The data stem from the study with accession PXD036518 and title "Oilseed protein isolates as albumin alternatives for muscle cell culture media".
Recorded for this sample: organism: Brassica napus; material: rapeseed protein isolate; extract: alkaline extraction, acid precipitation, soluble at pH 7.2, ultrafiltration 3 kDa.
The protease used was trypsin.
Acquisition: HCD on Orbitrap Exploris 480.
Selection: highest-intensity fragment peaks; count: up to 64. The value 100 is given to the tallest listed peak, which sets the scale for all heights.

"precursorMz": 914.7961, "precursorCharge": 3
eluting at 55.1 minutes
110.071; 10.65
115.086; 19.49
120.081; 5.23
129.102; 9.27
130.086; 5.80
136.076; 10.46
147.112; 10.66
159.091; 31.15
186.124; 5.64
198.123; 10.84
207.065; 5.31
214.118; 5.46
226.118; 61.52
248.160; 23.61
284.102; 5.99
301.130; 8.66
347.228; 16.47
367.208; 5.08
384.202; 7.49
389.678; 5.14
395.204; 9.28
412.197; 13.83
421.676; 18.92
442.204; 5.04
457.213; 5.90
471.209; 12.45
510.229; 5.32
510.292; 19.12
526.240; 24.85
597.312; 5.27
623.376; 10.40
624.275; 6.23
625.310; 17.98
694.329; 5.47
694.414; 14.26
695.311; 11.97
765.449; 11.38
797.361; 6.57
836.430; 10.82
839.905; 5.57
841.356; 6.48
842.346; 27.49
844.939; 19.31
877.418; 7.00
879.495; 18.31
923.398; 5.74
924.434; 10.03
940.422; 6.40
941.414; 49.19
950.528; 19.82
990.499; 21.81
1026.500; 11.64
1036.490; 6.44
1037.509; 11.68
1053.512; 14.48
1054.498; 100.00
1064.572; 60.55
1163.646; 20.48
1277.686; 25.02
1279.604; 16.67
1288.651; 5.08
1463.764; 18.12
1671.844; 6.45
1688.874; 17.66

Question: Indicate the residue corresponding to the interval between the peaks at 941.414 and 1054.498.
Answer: The two peaks differ by 113.084; this matches leucine or isoleucine (L/I), residue mass 113.084.

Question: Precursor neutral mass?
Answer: 2741.366 Da, which is the difference m/z − 1.00728 multiplied by 3.

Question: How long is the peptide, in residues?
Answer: 25 residues.

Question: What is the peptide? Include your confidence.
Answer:
- GSIHN[+0.9840]NAM[+15.9949]VLPQWNVNANAALYVTK (90%)
- GSIHNN[+0.9840]AM[+15.9949]VLPQWNVNANAALYVTK (5%)
Localization is not certain.

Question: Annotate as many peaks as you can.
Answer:
1054.498 → b10
226.118 → internal PQ
1064.572 → y10
941.414 → b9
159.091 → W immonium
842.346 → b8
1277.686 → y12
526.240 → internal PQWN
248.160 → y2
990.499 → b10-CH4SO
1163.646 → y11
950.528 → y9
844.939 → y15++
510.292 → y4
421.676 → b8++
879.495 → y8
1463.764 → y13
625.310 → internal PQWNV
1688.874 → y15
1279.604 → b12
347.228 → y3
694.414 → y6
412.197 → internal PQW
471.209 → b9++
695.311 → b7
1026.500 → a10
765.449 → y7
198.123 → internal PQ-CO
836.430 → y15-NH3++
147.112 → y1
110.071 → H immonium
136.076 → Y immonium
623.376 → y5
395.204 → b4
129.102 → y1-H2O
301.130 → internal WN
877.418 → b9-CH4SO
1671.844 → y15-NH3
1036.490 → b10-H2O
624.275 → b6
130.086 → y1-NH3
923.398 → b9-H2O
186.124 → internal NV-CO
839.905 → b15++
214.118 → internal NV
510.229 → b5
367.208 → a4

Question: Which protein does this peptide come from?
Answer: Cruciferin CRU4 (CRU4, P33522, Brassica napus), residues 328 to 352; it is shared, with other genes numbering 5.

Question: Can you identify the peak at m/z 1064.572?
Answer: m/z 1064.572 represents y10, namely the last 10 residues (NANAALYVTK), charge 1+.